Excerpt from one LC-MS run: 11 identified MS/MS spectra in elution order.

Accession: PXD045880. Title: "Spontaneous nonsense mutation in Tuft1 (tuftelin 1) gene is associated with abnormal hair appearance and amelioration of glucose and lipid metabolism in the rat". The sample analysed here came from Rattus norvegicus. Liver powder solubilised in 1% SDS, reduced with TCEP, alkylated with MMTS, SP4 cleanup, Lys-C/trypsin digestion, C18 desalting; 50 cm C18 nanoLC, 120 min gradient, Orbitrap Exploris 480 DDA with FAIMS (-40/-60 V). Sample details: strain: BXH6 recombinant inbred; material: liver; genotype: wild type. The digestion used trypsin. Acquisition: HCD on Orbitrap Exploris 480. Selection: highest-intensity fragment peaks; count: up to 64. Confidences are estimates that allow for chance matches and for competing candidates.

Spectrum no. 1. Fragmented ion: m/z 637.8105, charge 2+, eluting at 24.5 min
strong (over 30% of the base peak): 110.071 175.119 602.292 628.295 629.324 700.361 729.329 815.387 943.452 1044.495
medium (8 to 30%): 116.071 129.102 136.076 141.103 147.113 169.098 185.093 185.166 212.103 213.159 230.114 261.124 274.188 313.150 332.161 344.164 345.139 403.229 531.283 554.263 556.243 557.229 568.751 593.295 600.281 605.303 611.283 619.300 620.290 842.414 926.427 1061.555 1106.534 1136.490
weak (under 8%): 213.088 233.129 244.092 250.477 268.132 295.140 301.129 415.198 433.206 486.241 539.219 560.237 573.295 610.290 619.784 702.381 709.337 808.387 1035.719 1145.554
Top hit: APYTIENSSHR (0.99)
Labelled peaks: y8 943.452, y1 175.119, H immonium 110.071, y10++ 602.292, y6 729.329, y7 842.414, y9 1106.534, b2 169.098, Y immonium 136.076, a2 141.103, y10-H2O++ 593.295, y5 600.281, y8-NH3 926.427, b3 332.161, b4 433.206, b4-H2O 415.198, y4 486.241
Likely interfering peptide: QTTQDAPEEVR/2 at m/z 637.30, with b2 230.114, y2 274.188, y3 403.229, y5 629.324, y6 700.361, y7 815.387, y9 1044.495

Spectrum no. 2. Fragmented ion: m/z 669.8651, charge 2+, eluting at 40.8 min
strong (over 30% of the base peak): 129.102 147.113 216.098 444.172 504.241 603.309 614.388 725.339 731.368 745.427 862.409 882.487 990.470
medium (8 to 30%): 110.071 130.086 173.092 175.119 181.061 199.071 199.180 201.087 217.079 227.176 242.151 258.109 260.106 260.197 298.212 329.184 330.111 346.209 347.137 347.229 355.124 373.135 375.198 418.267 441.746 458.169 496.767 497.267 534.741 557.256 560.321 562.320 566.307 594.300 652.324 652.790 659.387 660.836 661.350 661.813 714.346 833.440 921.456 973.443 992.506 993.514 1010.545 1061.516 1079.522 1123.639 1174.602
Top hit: SQLQHMPVASIK (0.99)
Labelled peaks: b2 216.098, y8 882.487, y6 614.388, y1 147.113, b6 725.339, y7 745.427, y1-H2O 129.102, precursor-NH3++ 661.350, y10++ 562.320, b3 329.184, y9 1010.545, y10 1123.639, b5 594.300, y1-NH3 130.086, b10-H2O 1061.516, y9-NH3 993.514, b9 992.506, b10 1079.522, y9-NH3++ 497.267, b2-NH3 199.071, y3 347.229, y4 418.267, y8++ 441.746, y9-H2O++ 496.767, H immonium 110.071, y2 260.197, a5 566.307, b8 921.456, internal QL 242.151, b11-H2O 1174.602

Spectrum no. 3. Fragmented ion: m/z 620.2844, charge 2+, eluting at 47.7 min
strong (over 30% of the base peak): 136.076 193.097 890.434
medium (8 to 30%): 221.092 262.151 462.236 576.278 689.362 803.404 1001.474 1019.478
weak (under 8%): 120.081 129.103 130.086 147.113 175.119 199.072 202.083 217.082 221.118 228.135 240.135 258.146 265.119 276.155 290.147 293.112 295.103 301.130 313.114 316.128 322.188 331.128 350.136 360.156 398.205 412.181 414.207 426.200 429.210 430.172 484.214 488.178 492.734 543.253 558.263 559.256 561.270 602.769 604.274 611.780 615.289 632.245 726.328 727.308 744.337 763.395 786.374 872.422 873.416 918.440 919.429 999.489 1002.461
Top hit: GYESNINWEK (0.99)
Labelled peaks: a2 193.097, y7 890.434, Y immonium 136.076, y8 1019.478, b2 221.092, y4 576.278, y3 462.236, y6 803.404, y8-H2O 1001.474, y5 689.362, y1 147.113, y2 276.155, y8-NH3 1002.461, y4-NH3 559.256, b3 350.136, y2-H2O 258.146, internal ESN-H2O 313.114, y1-NH3 130.086, internal NWE 430.172, y1-H2O 129.103, internal NI 228.135, internal NW 301.130, internal SN 202.083, y6-NH3 786.374, internal ES-H2O 199.072, y4-H2O 558.263, internal YE-CO 265.119, internal ES 217.082, internal YE 293.112, y7-NH3 873.416, y7-H2O 872.422, internal ESN 331.128, internal SNIN 429.210, internal INWE 543.253, internal WE 316.128

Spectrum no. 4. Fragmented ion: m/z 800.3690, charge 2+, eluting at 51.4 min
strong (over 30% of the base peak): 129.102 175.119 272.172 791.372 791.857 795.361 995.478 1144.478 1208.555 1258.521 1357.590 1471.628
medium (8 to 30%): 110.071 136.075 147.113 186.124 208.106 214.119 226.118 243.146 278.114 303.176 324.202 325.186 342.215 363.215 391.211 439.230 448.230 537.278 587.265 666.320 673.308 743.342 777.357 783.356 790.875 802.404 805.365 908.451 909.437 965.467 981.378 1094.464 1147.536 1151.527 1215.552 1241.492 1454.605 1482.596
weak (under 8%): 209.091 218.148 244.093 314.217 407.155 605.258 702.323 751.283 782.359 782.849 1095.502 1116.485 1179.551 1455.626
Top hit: KNVNC(+45.99)SIEESFQR (0.99)
Labelled peaks: y10 1258.521, precursor-NH3++ 791.857, y12 1471.628, y11 1357.590, y9 1144.478, y8 995.478, precursor-H2O++ 791.372, y6 795.361, y1 175.119, y4 537.278, y7 908.451, y5 666.320, b3 342.215, b2-NH3 226.118, b2 243.146, internal NV 214.119, internal NV-CO 186.124, b4-NH3 439.230, b3-NH3 325.186, y12-NH3 1454.605, b3-H2O 324.202, y10-NH3 1241.492, y2 303.176, y6-H2O 777.357, b7 805.365, a3 314.217, b5 605.258

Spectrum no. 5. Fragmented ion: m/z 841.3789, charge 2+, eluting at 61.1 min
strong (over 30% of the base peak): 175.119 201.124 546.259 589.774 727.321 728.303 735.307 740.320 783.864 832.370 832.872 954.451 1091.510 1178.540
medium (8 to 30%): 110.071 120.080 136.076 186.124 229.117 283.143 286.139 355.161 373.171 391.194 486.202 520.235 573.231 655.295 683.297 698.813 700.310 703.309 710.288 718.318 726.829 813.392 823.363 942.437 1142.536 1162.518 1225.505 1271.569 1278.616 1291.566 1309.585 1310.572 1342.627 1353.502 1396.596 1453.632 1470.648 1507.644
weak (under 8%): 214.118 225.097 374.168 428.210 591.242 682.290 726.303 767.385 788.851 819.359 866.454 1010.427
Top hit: DLGSMSHLTGYETDR (0.99)
Labelled peaks: y8 954.451, y10 1178.540, precursor-NH3++ 832.872, y13++ 727.321, y9 1091.510, y6 740.320, precursor-H2O++ 832.370, y1 175.119, y14++ 783.864, b7 728.303, a2 201.124, y9++ 546.259, y10++ 589.774, b4 373.171, y13 1453.632, y12++ 698.813, Y immonium 136.076, b2 229.117, b7-H2O 710.288, y11++ 655.295, b4-H2O 355.161, y11 1309.585, a7 700.310, y3 391.194, b3 286.139, H immonium 110.071, y5 683.297, y4 520.235, b9 942.437, b14 1507.644, y13-H2O++ 718.318, b5-H2O 486.202, b12 1291.566, b11 1162.518, b6-H2O 573.231, internal SH 225.097, b6 591.242, y3-NH3 374.168

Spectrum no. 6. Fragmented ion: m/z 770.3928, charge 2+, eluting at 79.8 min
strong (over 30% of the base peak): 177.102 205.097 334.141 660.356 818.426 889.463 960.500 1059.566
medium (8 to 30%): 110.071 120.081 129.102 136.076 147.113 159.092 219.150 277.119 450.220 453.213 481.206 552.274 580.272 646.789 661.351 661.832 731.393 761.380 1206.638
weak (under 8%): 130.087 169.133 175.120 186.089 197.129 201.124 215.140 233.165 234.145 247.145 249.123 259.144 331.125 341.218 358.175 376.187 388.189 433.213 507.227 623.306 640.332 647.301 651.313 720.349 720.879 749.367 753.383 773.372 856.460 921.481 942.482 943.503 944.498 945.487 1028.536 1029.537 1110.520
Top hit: GFEFVAASAPISESK (0.99)
Labelled peaks: y10 960.500, y9 889.463, y6 660.356, y8 818.426, b3 334.141, b2 205.097, a2 177.102, y11 1059.566, F immonium 120.081, y7 731.393, b4 481.206, y4 450.220, precursor-H2O++ 761.380, internal FE 277.119, y1-H2O 129.102, y1 147.113, y12 1206.638, b5 580.272, internal FV-CO 219.150, a4 453.213, y2 234.145, y1-NH3 130.087, internal EFV-H2O 358.175, y10-H2O 942.482, b6 651.313, internal FE-CO 249.123, internal IS 201.124, internal EFV 376.187, internal FV 247.145

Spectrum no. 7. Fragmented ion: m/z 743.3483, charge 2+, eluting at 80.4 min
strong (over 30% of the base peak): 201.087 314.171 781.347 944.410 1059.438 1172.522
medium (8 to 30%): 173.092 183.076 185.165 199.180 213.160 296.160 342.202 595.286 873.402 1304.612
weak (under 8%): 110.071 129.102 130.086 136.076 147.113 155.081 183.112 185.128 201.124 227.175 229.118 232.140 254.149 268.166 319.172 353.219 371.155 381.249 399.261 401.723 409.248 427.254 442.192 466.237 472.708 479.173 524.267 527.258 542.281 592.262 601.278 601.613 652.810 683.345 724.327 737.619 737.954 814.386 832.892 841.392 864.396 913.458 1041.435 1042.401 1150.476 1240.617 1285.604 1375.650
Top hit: EALIDYGEEFSGR (0.99)
Labelled peaks: y9 1059.438, y7 781.347, b2 201.087, y8 944.410, y10 1172.522, b3 314.171, b8-H2O 873.402, internal LI-CO 199.180, b3-H2O 296.160, a2 173.092, y5 595.286, b2-H2O 183.076, internal LID 342.202, y6 724.327, y11 1285.604, y4 466.237, y3 319.172, a4 399.261, b5-H2O 524.267, b4-H2O 409.248, internal LI 227.175, y9-NH3 1042.401, y9-H2O 1041.435, internal YGEE 479.173, Y immonium 136.076, internal ID-CO 201.124, y2 232.140, internal AL 185.128, b4 427.254, internal ID 229.118, b5 542.281, y8++ 472.708

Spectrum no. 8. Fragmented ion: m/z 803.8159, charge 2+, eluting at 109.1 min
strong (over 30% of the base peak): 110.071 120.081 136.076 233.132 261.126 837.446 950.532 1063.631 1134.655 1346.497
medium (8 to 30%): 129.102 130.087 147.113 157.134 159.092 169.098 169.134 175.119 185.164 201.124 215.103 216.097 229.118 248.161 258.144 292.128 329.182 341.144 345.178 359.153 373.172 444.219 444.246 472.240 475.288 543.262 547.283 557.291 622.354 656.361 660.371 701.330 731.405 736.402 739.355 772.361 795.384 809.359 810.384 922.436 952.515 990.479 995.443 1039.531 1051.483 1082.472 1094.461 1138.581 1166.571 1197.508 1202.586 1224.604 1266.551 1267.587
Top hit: M(+15.99)LC(+45.99)DSWC(+45.99)IEAATR (0.99)
Labelled peaks: a2 233.132, y11 1346.497, b2 261.126, y7 809.359, y10 1197.508, y9 1082.472, y8 995.443, y1 175.119, y6 660.371, W immonium 159.092, y5 547.283

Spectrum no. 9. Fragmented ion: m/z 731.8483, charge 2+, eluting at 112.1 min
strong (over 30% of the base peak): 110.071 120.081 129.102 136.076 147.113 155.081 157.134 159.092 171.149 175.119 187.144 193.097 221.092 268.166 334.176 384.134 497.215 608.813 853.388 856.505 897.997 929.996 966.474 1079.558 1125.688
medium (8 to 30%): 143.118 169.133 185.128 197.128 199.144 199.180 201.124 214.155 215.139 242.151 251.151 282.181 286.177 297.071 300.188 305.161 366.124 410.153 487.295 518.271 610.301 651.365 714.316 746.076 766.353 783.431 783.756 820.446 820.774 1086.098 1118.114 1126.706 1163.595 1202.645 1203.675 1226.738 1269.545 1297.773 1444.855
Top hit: DMHLLSC(+45.99)LESLR (0.99)
Labelled peaks: y8 966.474, b3 384.134, H immonium 110.071, y9 1079.558, y7 853.388, y1 175.119, y10++ 608.813, b4 497.215, y6 766.353, b5 610.301, b3-H2O 366.124

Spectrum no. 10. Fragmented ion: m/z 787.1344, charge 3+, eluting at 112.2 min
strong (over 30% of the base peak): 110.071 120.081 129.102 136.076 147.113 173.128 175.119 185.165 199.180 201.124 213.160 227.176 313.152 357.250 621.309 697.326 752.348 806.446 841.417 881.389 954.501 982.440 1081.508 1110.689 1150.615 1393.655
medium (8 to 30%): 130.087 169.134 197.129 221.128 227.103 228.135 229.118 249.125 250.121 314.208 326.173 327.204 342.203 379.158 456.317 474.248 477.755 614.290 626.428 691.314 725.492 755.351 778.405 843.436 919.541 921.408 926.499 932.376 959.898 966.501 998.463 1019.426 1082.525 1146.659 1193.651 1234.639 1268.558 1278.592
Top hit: REAQELNLPVVGSQLVGLVPLK (0.90)
Labelled peaks: b8 954.501, y3 357.250, b7 841.417, y1 147.113, y1-H2O 129.102, b10 1150.615, y11 1110.689, b8++ 477.755, y7 725.492, y6 626.428, y4 456.317, y1-NH3 130.087, b5 614.290

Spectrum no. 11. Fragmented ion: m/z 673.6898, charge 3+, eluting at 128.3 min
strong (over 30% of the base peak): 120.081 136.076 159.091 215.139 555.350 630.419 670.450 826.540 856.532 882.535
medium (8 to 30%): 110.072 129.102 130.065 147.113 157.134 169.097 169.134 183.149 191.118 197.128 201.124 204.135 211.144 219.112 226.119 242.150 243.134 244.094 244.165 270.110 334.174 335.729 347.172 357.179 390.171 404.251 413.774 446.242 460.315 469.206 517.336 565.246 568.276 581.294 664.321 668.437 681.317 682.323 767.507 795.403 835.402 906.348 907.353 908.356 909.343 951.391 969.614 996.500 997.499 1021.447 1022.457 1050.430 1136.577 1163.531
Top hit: LGYC(+45.99)PQENVLWPILTVK (0.90)
Labelled peaks: y6 670.450, W immonium 159.091, y7 856.532, Y immonium 136.076, y8 969.614, y1-H2O 129.102, y1 147.113, b9 1050.430, y6++ 335.729, y4 460.315, b3 334.174, b10 1163.531, internal PQEN 469.206, internal PQENV 568.276